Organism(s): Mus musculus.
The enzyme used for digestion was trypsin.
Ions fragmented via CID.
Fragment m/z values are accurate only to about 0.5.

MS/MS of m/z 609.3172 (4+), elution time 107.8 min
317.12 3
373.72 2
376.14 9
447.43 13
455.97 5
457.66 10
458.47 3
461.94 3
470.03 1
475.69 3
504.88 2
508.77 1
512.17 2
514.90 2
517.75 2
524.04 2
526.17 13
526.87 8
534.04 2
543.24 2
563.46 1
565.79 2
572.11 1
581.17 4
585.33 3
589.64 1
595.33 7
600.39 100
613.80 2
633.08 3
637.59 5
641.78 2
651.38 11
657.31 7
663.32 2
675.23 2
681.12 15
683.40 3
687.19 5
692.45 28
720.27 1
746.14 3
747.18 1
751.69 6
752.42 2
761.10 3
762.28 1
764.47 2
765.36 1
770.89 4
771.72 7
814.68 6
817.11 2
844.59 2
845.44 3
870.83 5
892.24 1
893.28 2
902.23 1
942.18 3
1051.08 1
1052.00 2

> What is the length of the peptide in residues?
Length: 18 residues.

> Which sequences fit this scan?
1. (tmt)-MASNIFGTPEENPPSWAK(tmt)	high, 99%

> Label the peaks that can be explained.
y1 (376.14) | b6++ or y2 (447.43) | y6++ (457.66) | b8++ (526.17) | y10++ (692.45) | b5 (746.14) | b5 isotope (747.18)

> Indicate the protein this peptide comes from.
Jupiter microtubule associated homolog 1 (Jpt1, P97825), residues 47 to 64.

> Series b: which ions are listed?
b5 and b8.

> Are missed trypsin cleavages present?
No, none.

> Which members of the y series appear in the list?
y1, y6 and y10.